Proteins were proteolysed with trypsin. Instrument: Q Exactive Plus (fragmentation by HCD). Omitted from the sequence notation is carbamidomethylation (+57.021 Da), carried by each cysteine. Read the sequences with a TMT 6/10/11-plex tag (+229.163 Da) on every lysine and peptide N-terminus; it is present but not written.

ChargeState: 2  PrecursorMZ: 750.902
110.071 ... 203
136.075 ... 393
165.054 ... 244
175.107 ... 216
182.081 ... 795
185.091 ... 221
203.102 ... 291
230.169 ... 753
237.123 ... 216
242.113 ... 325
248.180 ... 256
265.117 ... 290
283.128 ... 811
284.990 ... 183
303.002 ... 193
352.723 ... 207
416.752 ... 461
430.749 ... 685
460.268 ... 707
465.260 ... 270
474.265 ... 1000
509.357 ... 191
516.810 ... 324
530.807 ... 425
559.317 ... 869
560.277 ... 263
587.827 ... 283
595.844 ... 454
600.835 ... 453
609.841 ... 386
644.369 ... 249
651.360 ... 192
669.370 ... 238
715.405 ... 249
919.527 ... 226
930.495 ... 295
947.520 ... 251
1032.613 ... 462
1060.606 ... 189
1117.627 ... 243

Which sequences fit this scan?
RFQAQSLGTTY, probability 0.99

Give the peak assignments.
136.075: imm(Y), 175.107: TT-CO internal, 182.081: y1, 185.091: TT-H2O internal, 203.102: TT internal, 230.169: tag ion, 265.117: y2-H2O, 283.128: y2, 430.749: b5 2+, 465.260: b6-H2O 2+, 474.265: b6 2+, 530.807: b7 2+, 559.317: b8 2+, 600.835: b9-H2O 2+, 609.841: b9 2+, 644.369: b3-NH3, 651.360: b10-H2O 2+, 715.405: b4-NH3, 919.527: a6, 930.495: b6-NH3, 947.520: b6, 1032.613: a7, 1060.606: b7, 1117.627: b8

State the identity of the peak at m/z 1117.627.
The annotation at m/z 1117.627 is b8, which stands for the first 8 residues (RFQAQSLG), charge 1+.

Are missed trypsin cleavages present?
The peptide has 1, after R1.

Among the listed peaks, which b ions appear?
b5, b6, b7, b8 and b9.

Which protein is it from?
Acetyl-CoA carboxylase 1 (Acaca, Q5SWU9), residues 1586 to 1596; it is shared, with other genes numbering 1.